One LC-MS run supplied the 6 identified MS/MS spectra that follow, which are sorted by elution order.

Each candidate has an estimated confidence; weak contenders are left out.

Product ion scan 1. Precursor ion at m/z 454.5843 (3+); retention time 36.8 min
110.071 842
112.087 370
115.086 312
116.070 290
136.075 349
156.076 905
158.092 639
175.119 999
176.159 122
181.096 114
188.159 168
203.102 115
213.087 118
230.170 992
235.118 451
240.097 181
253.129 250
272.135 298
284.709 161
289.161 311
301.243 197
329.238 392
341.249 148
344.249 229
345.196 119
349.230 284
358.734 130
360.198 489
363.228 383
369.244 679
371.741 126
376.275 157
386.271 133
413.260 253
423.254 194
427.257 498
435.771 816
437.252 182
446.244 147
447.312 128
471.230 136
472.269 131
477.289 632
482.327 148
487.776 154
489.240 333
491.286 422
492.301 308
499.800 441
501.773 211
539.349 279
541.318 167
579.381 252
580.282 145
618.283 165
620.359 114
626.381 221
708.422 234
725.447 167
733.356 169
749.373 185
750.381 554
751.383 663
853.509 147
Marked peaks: y1+ = 175.119; y3+ = 289.161; y4+ = 360.198; y5+ = 489.240; y6+ = 618.283; b1+ = 386.271; b6++ = 437.252; b7++ = 501.773; y1-NH3+ = 158.092; y3-NH3+ = 272.135; y5-H2O+ = 471.230; b2-NH3+ = 482.327; b3-NH3+ = 539.349; b4-NH3+ = 626.381; imm. R-NH3 = 112.087; tag ion = 230.170
Leading candidate: [TMT6plex]-RLGSTEEAGGR
How sure: 99%
Backbone bonds with an ion: 6 of 10; From protein: Transmembrane protein 41A (TMEM41A, Q96HV5); Residues whose order the peaks leave open: L2-T5

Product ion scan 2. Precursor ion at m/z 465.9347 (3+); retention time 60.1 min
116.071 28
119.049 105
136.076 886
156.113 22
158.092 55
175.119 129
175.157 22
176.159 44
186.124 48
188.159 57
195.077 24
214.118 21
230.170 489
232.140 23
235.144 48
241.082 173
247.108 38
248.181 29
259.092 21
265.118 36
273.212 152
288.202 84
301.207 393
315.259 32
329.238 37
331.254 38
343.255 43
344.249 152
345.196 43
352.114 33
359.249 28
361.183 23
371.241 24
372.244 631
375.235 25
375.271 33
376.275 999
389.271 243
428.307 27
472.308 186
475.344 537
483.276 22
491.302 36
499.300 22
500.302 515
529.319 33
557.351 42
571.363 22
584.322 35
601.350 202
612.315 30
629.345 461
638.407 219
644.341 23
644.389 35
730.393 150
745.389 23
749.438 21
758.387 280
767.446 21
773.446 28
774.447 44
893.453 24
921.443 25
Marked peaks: y1+ = 376.275; y2+ = 475.344; y3+ = 638.407; y4+ = 767.446; b1+ = 301.207; b2+ = 372.244; b3+ = 500.302; b4+ = 629.345; b5+ = 758.387; b6+ = 921.443; y1-NH3+ = 359.249; y4-H2O+ = 749.438; b3-NH3+ = 483.276; b4-NH3+ = 612.315; a1+ = 273.212; a2+ = 344.249; a3+ = 472.308; a4+ = 601.350; a5+ = 730.393; a6+ = 893.453; internal-EE-H2O = 241.082; internal-EE = 259.092; imm. Y = 136.076; tag ion = 230.170
Leading candidate: [TMT6plex]-AAQEEYVK[TMT6plex]
How sure: 99%
Backbone bonds with an ion: 7 of 7; From protein: Fructose-bisphosphate aldolase A (ALDOA, P04075); Residues whose order the peaks leave open: none

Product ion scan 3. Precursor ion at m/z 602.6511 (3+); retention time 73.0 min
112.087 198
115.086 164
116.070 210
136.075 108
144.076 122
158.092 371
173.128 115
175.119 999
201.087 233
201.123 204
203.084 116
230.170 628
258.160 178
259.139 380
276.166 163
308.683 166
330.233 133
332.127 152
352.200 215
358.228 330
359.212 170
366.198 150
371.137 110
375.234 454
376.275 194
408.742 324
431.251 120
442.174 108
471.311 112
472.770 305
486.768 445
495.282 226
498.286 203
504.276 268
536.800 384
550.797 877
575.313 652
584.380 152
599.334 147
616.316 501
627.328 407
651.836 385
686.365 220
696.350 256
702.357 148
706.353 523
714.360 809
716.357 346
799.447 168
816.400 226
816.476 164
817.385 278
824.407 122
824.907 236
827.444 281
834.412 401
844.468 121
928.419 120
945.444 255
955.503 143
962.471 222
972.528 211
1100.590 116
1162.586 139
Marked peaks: y1+ = 175.119; y2+ = 276.166; y3+ = 375.234; y4+ = 504.276; y5+ = 575.313; y6+ = 706.353; y7+ = 834.412; y8+ = 962.471; y10+ = 1162.586; b1+ = 359.212; b2++ = 258.160; b4++ = 366.198; b5+ = 844.468; b6+ = 972.528; b6++ = 486.768; b7+ = 1100.590; b7++ = 550.797; b8++ = 616.316; b9++ = 651.836; b10++ = 716.357; y1-NH3+ = 158.092; y2-NH3+ = 259.139; y7-H2O+ = 816.400; y7-NH3+ = 817.385; y8-NH3+ = 945.444; b2-NH3+ = 498.286; b3-NH3+ = 627.328; b4-NH3+ = 714.360; b5-NH3+ = 827.444; b6-NH3+ = 955.503; a5+ = 816.476; internal-SL-CO = 173.128; internal-AE = 201.087; internal-SL = 201.123; internal-MA = 203.084; internal-MAE = 332.127; imm. R-NH3 = 112.087; tag ion = 230.170
Leading candidate: [TMT6plex]-ERESLQQMAEVTR
How sure: 99%
Backbone bonds with an ion: 12 of 12; From protein: Glucosidase 2 subunit beta (PRKCSH, P14314); Residues whose order the peaks leave open: none

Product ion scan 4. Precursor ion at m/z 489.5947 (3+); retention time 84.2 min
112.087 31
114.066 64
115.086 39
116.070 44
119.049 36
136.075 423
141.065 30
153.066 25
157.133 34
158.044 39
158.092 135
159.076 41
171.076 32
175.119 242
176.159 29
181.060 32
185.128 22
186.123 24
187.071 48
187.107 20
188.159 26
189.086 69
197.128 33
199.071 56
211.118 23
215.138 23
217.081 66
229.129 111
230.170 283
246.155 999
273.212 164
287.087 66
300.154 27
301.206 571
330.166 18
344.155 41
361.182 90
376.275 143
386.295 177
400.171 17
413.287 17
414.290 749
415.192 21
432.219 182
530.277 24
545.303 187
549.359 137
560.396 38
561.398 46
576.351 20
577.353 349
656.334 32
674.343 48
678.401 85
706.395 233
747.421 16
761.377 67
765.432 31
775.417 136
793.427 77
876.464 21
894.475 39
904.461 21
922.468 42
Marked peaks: y1+ = 175.119; y2+ = 246.155; y3+ = 361.182; y4+ = 432.219; y5+ = 545.303; y6+ = 674.343; y7+ = 761.377; b1+ = 301.206; b2+ = 414.290; b3+ = 577.353; b4+ = 706.395; b5+ = 793.427; b6+ = 922.468; y1-NH3+ = 158.092; y2-NH3+ = 229.129; y3-NH3+ = 344.155; y4-NH3+ = 415.192; y6-H2O+ = 656.334; b5-H2O+ = 775.417; b6-H2O+ = 904.461; a1+ = 273.212; a2+ = 386.295; a3+ = 549.359; a4+ = 678.401; a5+ = 765.432; a6+ = 894.475; internal-LA-CO = 157.133; internal-AD-CO = 159.076; internal-LA = 185.128; internal-AD = 187.071; internal-ES-CO = 189.086; internal-ES-H2O = 199.071; internal-ES = 217.081; internal-LAD = 300.154; internal-SEL = 330.166; imm. R-NH3 = 112.087; imm. Y = 136.075; tag ion = 230.170
Leading candidate: [TMT6plex]-ALYESELADAR
How sure: 99%
Backbone bonds with an ion: 10 of 10; From protein: Lamin-B2 (LMNB2, Q03252); Residues whose order the peaks leave open: none

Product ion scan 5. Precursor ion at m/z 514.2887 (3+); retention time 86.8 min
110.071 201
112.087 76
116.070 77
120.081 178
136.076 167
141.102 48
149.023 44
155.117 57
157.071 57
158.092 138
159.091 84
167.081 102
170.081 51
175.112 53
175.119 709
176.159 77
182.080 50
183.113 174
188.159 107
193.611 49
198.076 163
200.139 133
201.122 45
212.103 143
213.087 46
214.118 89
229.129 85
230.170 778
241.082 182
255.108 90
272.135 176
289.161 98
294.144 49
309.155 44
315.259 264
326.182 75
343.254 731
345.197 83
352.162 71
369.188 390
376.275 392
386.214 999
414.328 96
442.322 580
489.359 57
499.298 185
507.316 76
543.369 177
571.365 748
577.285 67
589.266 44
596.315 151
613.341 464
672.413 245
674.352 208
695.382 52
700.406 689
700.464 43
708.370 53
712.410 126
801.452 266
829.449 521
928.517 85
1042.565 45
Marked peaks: y1+ = 175.119; y2+ = 289.161; y3+ = 386.214; y3++ = 193.611; y4+ = 499.298; y5+ = 613.341; y6+ = 712.410; b1+ = 343.254; b2+ = 442.322; b3+ = 571.365; b4+ = 700.406; b5+ = 829.449; b6+ = 928.517; b7+ = 1042.565; y1-NH3+ = 158.092; y2-NH3+ = 272.135; y3-NH3+ = 369.188; y5-NH3+ = 596.315; y6-NH3+ = 695.382; a1+ = 315.259; a2+ = 414.328; a3+ = 543.369; a4+ = 672.413; a5+ = 801.452; internal-PN = 212.103; internal-VN = 214.118; imm. R-NH3 = 112.087; tag ion = 230.170
Leading candidate: [TMT6plex]-LVEEEVNIPNR
How sure: 99%
Backbone bonds with an ion: 10 of 10; From protein: Methionine adenosyltransferase 2 subunit beta (MAT2B, Q9NZL9); Residues whose order the peaks leave open: none

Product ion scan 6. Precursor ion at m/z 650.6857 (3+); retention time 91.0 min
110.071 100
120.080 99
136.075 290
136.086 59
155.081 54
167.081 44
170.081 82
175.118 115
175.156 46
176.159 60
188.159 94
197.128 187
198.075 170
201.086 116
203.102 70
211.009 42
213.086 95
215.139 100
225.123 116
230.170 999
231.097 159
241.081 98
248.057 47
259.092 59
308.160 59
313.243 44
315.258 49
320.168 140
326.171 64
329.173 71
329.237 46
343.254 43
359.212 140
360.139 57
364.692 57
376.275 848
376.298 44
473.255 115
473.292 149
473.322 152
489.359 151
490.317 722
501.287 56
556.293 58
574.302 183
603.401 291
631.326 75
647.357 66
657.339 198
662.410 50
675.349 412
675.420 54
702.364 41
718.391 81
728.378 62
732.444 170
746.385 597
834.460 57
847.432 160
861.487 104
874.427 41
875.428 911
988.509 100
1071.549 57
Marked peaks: y1+ = 376.275; y2+ = 490.317; y3+ = 603.401; y4+ = 732.444; y5+ = 861.487; b1+ = 359.212; b2+ = 473.255; b3+ = 574.302; b4+ = 675.349; b5+ = 746.385; b6+ = 875.428; b7+ = 988.509; y2-NH3+ = 473.292; b3-H2O+ = 556.293; b4-H2O+ = 657.339; b5-H2O+ = 728.378; b8-H2O+ = 1071.549; a4+ = 647.357; a5+ = 718.391; a6+ = 847.432; internal-LT-H2O = 197.128; internal-AE = 201.086; internal-TT = 203.102; internal-TE-H2O = 213.086; internal-LT = 215.139; internal-TE = 231.097; internal-EE-H2O = 241.081; internal-EE = 259.092; internal-TEE = 360.139; tag ion = 230.170
Leading candidate: [TMT6plex]-ENTTAELTEEINK[TMT6plex]
How sure: 99%
Backbone bonds with an ion: 12 of 12; From protein: Hyaluronan mediated motility receptor (HMMR, O75330); Residues whose order the peaks leave open: none

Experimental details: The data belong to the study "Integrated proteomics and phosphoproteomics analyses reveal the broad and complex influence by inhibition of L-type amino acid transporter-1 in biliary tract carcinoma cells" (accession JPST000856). Biological source: Homo sapiens. Sample details: strain: KKU-213; material: biliary tract cancer cells; extract: whole proteome. Peptides were produced with trypsin as the protease. The mass spectrometer used for acquisition was Q Exactive.